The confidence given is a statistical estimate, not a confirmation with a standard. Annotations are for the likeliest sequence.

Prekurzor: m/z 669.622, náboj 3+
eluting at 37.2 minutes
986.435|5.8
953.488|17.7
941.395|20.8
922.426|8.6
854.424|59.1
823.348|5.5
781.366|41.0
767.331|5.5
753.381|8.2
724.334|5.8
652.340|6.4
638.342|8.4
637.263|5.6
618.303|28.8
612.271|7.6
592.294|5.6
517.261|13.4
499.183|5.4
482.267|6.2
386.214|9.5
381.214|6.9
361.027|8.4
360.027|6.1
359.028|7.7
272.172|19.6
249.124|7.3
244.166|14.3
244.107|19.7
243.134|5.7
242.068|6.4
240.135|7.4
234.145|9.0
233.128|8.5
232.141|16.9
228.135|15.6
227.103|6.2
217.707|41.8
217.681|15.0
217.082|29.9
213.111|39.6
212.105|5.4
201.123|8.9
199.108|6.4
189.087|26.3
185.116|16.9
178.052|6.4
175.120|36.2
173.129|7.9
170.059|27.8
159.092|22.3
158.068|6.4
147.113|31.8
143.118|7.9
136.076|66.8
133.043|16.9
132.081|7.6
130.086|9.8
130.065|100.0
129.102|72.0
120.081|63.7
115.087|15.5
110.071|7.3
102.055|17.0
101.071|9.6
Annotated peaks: 133.043: C(cam) immonium, 136.076: Y immonium, 159.092: W immonium, 175.120: y1, 212.105: b2, 272.172: y2, 386.214: y3, 499.183: b5, 517.261: y4, 612.271: b6, 618.303: y5, 781.366: y6, 941.395: y7
Candidates:
* NPDGDINGPWC[+57.0215]YTMNPR | 0.99
Mods: carbamidomethylation on C11 | Theoretical neutral mass: 2005.8411 Da | Bonds covered: 10 of 16 | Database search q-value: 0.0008 | From protein: Apolipoprotein(a) (LPA, P08519) | Residues: 1772-1788 | Order not shown by the fragments: N1-P2, D3-D5, N7-W10

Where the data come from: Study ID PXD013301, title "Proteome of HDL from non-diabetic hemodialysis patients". The material is from Homo sapiens. Experimental condition: material: HDL from plasma; clinical group: healthy control (potential kidney donor). Protease used: trypsin. The instrument was Q Exactive.